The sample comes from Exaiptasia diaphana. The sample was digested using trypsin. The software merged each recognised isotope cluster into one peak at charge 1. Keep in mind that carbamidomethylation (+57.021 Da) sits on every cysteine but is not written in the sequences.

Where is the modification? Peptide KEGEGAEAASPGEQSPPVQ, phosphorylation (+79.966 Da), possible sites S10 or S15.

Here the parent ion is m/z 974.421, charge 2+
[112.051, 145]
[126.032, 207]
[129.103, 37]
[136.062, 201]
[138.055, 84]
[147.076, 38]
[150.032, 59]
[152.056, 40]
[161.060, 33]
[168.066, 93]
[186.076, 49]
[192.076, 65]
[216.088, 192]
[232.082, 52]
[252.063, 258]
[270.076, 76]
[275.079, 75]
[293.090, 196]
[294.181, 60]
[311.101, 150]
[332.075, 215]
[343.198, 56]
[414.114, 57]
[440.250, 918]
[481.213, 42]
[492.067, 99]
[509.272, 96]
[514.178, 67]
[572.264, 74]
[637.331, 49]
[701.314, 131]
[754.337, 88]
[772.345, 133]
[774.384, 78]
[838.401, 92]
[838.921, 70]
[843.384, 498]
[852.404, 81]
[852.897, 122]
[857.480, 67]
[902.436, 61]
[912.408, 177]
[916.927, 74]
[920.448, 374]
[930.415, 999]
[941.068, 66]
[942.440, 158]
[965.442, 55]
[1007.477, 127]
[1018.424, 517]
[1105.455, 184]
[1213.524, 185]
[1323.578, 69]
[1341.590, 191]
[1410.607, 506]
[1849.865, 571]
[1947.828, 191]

S15 is the site: KEGEGAEAASPGEQS(ph)PPVQ. S15 accounts for b10 at 930.415, y9 at 1018.424 and b14 at 1341.590, which S10 cannot do.

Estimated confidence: 0.99
Peak annotations:
147.076 y1
294.181 internal-PPV
343.198 y3
440.250 y4
509.272 y5-H3PO4
572.264 b6
637.331 y6-H3PO4
701.314 b7
754.337 b8-H2O
772.345 b8
843.384 b9
852.404 b18-H3PO4(2+)
852.897 b18-H3PO4(2+) iso1
912.408 b10-H2O
920.448 y9-H3PO4
930.415 b10
1007.477 y10-H3PO4
1018.424 y9
1105.455 y10
1213.524 b13
1323.578 b14-H2O
1341.590 b14
1410.607 b15-H3PO4
1947.828 precursor